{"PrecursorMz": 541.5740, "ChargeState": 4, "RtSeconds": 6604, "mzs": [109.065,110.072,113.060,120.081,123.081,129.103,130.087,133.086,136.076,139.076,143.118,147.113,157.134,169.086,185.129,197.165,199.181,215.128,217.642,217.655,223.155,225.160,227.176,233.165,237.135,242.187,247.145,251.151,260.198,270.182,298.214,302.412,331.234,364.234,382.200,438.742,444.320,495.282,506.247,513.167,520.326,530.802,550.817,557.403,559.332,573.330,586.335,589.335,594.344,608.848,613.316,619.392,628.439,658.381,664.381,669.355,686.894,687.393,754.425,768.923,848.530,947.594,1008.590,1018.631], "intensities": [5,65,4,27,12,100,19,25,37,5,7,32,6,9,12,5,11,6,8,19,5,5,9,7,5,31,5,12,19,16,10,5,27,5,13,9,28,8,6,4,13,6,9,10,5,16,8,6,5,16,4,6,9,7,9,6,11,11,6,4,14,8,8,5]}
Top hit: [Carbamidomethyl]-VLLHVLFEHAVGYALLALK
Probability correct: 0.70
Close rivals: -
Precursor neutral mass: 2162.267 Da
Ions assigned:
129.103: a1
110.072: imm. H
136.076: imm. Y
147.113: y1
242.187: a2
444.320: y4
120.081: imm. F
331.234: y3
260.198: y2
130.087: y1-NH3
270.182: b2
573.330: b9^2+
608.848: b10^2+
848.530: y8
520.326: b4
251.151: int(LH)
185.129: int(AL)
687.393: b12^2+ 13C
199.181: int(LL-CO)
686.894: b12^2+
557.403: y5
298.214: int(ALL)
227.176: int(LL)
628.439: y6
1008.590: b8
947.594: y9
658.381: b11^2+
157.134: int(AL-CO)
619.392: b5
223.155: int(LH-CO)
364.234: int(LLH)
237.135: int(HV)
594.344: y16^3+
1018.631: y10

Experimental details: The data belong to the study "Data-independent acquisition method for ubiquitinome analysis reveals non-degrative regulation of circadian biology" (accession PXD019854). In terms of species, the sample is from Homo sapiens. Experimental condition: strain: U2OS; material: cells; treatment: MG132 (proteasome inhibitor); dose: 10 µM; time: 4 h; medium: DMEM with 10% fetal bovine serum; extract: diGly (K-ε-GG) antibody enrichment; fraction: pool P1. Digest: trypsin. MS/MS on Q Exactive, fragmentation by HCD.